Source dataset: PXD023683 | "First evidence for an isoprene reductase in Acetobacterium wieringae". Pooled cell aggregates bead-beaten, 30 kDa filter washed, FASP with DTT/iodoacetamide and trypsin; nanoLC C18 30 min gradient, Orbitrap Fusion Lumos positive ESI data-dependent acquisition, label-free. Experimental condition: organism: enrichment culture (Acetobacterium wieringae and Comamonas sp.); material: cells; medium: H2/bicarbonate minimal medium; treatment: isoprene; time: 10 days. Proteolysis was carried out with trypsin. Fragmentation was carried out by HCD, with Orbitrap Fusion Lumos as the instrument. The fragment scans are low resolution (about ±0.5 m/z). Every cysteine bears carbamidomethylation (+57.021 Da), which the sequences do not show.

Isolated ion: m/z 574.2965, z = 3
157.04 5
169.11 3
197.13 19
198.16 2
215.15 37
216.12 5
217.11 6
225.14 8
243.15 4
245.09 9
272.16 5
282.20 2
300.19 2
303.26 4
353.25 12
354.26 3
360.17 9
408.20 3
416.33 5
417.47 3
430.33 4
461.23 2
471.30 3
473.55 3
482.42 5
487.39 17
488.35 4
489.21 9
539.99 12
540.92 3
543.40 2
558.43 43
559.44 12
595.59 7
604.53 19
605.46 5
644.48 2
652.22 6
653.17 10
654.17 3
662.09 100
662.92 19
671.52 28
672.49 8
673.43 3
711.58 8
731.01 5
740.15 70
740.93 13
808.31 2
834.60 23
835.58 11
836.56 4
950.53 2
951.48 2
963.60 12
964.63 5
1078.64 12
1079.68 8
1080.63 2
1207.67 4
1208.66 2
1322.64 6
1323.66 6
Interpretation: EIGVDEDEYIAALRK - 99%
Modified residues: none
Elemental formula: C75H121N19O27
Calculated monoisotopic mass: 1719.8679 Da
Precursor mass error: -0.2 ppm
Backbone bonds with an ion: 12 of 14
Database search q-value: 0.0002
Precursor neutral mass: 1719.868 Da
Order not fixed by the main ion series: E1-I2, R14-K15
Fragment assignments:
a2: 215.15
b2-H2O: 225.14
b2: 243.15
a3: 272.16
b3-H2O: 282.20
b3: 300.19
y2: 303.26
y3: 416.33
y8²⁺: 482.42
y4: 487.39
y4 iso1: 488.35
y9²⁺: 539.99
y5: 558.43
y5 iso1: 559.44
y10²⁺: 604.53
b12-H2O²⁺: 644.48
y11²⁺: 662.09
y6: 671.52
y6 iso1: 672.49
y12²⁺: 711.58
y13-H2O²⁺: 731.01
y13²⁺: 740.15
y7: 834.60
y7 iso1: 835.58
y8: 963.60
y8 iso1: 964.63
y9: 1078.64
y9 iso1: 1079.68
y10: 1207.67
y10 iso1: 1208.66
y11: 1322.64
y11 iso1: 1323.66